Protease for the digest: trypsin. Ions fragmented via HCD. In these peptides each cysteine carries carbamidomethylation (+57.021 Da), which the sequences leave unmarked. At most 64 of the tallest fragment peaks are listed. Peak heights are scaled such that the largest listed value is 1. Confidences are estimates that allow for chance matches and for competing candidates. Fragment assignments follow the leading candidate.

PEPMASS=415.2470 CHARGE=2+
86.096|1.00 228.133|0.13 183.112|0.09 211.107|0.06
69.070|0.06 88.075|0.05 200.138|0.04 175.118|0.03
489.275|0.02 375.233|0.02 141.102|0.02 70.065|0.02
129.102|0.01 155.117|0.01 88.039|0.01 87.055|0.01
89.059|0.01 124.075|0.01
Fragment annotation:
ion	m/z
immonium L/I	86.096
a1	87.055
y1	175.118
a2	200.138
b2-NH3	211.107
b2	228.133
y3	375.233
y4	489.275
Matches: {"NILNSIR": 0.95}
Mods: none; Chemical formula: C35H64N12O11; Matched intensity: 82%; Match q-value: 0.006; Measured neutral mass: 828.479 Da